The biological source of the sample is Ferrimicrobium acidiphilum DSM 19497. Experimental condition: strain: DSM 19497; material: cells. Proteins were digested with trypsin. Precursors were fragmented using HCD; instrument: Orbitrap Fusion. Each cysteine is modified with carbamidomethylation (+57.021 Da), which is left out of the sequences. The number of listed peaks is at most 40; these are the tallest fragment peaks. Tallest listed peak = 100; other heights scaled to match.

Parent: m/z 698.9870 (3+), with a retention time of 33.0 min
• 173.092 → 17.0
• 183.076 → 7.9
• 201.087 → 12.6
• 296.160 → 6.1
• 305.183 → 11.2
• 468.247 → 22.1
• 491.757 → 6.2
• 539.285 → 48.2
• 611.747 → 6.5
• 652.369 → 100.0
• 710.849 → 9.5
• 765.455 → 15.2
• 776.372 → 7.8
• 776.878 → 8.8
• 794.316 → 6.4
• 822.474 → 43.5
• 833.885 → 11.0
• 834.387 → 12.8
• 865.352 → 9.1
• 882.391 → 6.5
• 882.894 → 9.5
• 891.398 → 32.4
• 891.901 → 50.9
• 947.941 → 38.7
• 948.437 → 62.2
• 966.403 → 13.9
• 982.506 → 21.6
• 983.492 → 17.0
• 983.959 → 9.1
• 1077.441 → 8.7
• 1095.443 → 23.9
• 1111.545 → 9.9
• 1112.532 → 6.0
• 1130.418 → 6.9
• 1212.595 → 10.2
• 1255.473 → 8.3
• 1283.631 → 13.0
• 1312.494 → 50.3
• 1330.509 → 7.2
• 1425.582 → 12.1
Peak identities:
ion	m/z
y3	305.183
y4	468.247
y5	539.285
y6	652.369
y7	765.455
y8	822.474
y9	982.506
y9++	491.757
y10	1111.545
y11	1212.595
y12	1283.631
y13++	710.849
y14++	776.372
y15++	833.885
y16++	891.398
y17++	947.941
b2	201.087
b12	1330.509
y16-H2O++	882.391
b2-H2O	183.076
b3-H2O	296.160
b7-H2O	794.316
b8-H2O	865.352
b9-H2O	966.403
b10-H2O	1095.443
b11-H2O	1255.473
b12-H2O	1312.494
b13-H2O	1425.582
a2	173.092
y14++ M+1	776.878
y15++ M+1	834.387
y16-H2O++ M+1	882.894
y16++ M+1	891.901
y17++ M+1	948.437
Peptide: EALDDMHATECGILAYSAK
Estimated confidence: confident, 99%
Modifications: only the fixed ones
Monoisotopic mass: 2093.9398 Da
Mass error: -0.3 ppm
Bonds covered: 15 of 18
Protein match: Delta-aminolevulinic acid dehydratase (hemB, A0A0D8FWJ4)
Observed mass: 2093.939 Da
Order not fixed by the main ion series: E1-A2, S17-K19